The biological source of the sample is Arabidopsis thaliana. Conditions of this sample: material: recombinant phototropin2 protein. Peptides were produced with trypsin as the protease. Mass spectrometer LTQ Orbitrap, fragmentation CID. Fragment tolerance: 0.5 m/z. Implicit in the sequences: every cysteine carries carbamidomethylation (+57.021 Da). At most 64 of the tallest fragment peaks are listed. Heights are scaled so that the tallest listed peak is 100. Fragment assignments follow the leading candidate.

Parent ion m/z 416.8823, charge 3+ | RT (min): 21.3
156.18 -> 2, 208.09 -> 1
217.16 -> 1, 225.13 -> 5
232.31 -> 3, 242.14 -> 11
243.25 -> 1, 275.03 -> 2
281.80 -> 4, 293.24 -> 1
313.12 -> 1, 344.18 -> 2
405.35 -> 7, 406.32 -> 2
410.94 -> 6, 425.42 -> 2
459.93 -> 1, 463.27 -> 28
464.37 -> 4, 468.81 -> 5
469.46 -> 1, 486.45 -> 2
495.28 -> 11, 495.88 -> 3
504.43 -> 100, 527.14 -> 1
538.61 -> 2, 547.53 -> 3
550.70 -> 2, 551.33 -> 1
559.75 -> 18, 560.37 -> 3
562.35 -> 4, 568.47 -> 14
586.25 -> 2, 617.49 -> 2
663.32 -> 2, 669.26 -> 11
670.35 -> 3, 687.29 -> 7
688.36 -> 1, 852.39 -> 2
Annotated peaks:
- 156.18: y(1) +H
- 463.27: y(4) +GLH
- 232.31: y(4)^2
- 562.35: y(5) +V
- 281.80: y(5)^2
- 425.42: y(8)^2 +GET
- 468.81: y(9)^2 +S
- 504.43: y(10)^2 +A
- 568.47: y(11)^2 +Q
- 242.14: b(2) +IQ
- 687.29: b(7)
- 547.53: b(11)^2
- 495.28: y(10)-18^2
- 225.13: b(2)-17
- 669.26: b(7)-18
- 559.75: y(11)-17^2 or y(11)-18^2
- 410.94: precursor-18^3
- 464.37: y(4) iso1
- 688.36: b(7) iso1
Proposed sequence: IQASGETVGLHH [0.99]
PTMs: none; Elemental formula: C53H85N17O18; Monoisotopic mass: 1247.6258 Da; Precursor mass error: -0.6 ppm; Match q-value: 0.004; Specificity: one end was not made by the enzyme